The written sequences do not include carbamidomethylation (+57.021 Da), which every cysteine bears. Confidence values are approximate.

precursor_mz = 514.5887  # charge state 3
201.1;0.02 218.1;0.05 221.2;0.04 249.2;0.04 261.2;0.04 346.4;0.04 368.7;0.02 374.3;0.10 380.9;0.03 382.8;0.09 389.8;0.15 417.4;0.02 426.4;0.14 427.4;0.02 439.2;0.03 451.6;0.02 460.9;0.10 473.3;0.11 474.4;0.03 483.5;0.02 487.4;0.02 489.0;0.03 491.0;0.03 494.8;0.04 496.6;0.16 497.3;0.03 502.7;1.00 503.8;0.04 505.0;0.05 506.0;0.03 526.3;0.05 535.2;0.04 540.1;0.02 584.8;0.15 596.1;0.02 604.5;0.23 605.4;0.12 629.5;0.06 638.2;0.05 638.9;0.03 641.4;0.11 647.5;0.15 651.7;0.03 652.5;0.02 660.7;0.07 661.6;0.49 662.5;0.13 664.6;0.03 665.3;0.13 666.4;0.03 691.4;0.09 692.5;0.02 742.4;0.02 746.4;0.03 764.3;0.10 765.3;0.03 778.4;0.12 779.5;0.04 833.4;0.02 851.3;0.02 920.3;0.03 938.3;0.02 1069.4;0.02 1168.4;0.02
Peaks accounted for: 221.2 (a2); 249.2 (b2); 261.2 (y2); 374.3 (y3); 382.8 (b7^2+); 389.8 (y7^2+); 426.4 (b8^2+); 439.2 (y8^2+); 460.9 (b9-H2O^2+); 473.3 (y4); 474.4 (y4 M+1); 535.2 (b10^2+); 584.8 (b11^2+); 641.4 (b12^2+); 647.5 (y12^2+); 665.3 (b6); 666.4 (b6 M+1); 691.4 (y6); 692.5 (y6 M+1); 746.4 (b7-H2O); 764.3 (b7); 765.3 (b7 M+1); 778.4 (y7); 779.5 (y7 M+1); 833.4 (b8-H2O); 851.3 (b8); 938.3 (b9); 1069.4 (b10); 1168.4 (b11)
What it could be:
1) TFSAEEVSSMVLNK (confidence 99%)
PTMs: none
Calculated mass: 1540.7443 Da
Share of listed intensity explained: 39%
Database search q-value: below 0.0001
Observed mass: 1540.744 Da
Residues the ladder does not order: T1-F2, S3-E6, N13-K14

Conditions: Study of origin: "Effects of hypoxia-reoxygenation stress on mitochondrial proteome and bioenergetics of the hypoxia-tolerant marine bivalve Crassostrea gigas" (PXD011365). Source species: Magallana gigas. Protein cleavage by trypsin. The fragment scans are low resolution (about ±0.5 m/z).